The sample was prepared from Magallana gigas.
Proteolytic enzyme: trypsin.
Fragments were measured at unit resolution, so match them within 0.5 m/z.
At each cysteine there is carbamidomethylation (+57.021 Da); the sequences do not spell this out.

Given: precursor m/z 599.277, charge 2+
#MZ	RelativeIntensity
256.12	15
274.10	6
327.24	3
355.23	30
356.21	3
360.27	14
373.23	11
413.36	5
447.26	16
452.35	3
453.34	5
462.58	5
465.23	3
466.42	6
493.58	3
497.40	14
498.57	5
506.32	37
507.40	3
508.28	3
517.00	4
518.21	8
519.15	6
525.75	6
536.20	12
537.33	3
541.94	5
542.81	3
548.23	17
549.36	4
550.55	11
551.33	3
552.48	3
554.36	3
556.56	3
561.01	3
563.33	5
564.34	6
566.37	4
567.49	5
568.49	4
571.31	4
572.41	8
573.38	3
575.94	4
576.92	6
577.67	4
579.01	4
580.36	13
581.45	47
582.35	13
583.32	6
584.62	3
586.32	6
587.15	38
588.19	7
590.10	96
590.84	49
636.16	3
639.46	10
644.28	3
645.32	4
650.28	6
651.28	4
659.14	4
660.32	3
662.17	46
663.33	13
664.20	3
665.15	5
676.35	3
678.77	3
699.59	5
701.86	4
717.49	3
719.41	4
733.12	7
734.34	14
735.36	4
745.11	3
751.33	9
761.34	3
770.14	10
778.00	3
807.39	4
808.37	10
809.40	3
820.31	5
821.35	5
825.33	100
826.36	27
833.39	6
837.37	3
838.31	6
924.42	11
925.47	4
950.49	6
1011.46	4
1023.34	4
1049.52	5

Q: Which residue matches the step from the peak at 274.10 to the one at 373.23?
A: Observed difference: 99.13. Matching residue: valine (V). Residue mass: 99.07.

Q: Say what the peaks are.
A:
m/z 256.12: b3-H2O
m/z 274.10: b3
m/z 355.23: b4-H2O
m/z 356.21: b4-H2O 13C
m/z 360.27: y3
m/z 373.23: b4
m/z 447.26: y4
m/z 497.40: y9-H2O^2
m/z 506.32: y9^2
m/z 518.21: b5-H2O
m/z 536.20: b5
m/z 537.33: b5 13C
m/z 548.23: y5
m/z 549.36: y5 13C
m/z 590.10: precursor-H2O^2
m/z 644.28: y6-H2O
m/z 650.28: b6
m/z 662.17: y6
m/z 663.33: y6 13C
m/z 734.34: b7-NH3
m/z 735.36: b7-NH3 13C
m/z 751.33: b7
m/z 807.39: y7-H2O
m/z 808.37: y7-NH3
m/z 809.40: y7-NH3 13C
m/z 820.31: b8-H2O
m/z 825.33: y7
m/z 826.36: y7 13C
m/z 838.31: b8
m/z 924.42: y8
m/z 925.47: y8 13C
m/z 1011.46: y9
m/z 1023.34: b10

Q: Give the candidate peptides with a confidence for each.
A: {"DASVYNTSGQR": "99%"}

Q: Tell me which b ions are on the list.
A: b3, b4, b5, b6, b7, b8 and b10.

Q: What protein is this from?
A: Secreted protein (A0A8W8JE74), residues 76 to 86; the same sequence is also encoded elsewhere (other genes: 1).

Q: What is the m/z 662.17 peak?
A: The peak at m/z 662.17 comes from y6, that is, the last 6 residues (NTSGQR), charge 1+.